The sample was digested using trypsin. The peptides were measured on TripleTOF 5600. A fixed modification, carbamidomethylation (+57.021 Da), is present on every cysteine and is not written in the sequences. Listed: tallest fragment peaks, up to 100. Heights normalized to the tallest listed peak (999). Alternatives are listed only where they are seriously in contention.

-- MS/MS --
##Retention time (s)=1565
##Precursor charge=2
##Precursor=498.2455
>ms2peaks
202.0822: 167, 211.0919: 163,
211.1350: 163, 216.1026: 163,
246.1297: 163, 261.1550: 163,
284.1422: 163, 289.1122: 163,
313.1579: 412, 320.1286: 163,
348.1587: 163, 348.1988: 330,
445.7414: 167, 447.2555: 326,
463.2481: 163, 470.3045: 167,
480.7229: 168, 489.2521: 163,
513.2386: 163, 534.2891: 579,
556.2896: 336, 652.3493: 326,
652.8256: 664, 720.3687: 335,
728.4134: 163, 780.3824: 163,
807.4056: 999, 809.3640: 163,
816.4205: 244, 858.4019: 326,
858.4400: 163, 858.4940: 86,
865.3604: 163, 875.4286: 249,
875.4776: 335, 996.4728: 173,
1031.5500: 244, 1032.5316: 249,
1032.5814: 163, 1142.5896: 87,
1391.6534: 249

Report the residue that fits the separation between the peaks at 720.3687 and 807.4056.
Taking the difference yields 87.0369, in agreement with serine (S), residue mass 87.0320.

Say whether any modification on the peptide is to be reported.
No reportable modification.

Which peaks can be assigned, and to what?
y2 +NK (261.1550), y4 +VS (447.2555), y5 +S (534.2891), y6 +W (720.3687), y7 +S (807.4056)

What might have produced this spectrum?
{"TSSWSVSNK": "very high"}

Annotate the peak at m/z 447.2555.
The peak at m/z 447.2555 belongs to y4, i.e. the last 4 residues (VSNK), charge 1+.

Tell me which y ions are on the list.
y2, y4, y5, y6 and y7.

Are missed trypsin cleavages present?
No, none.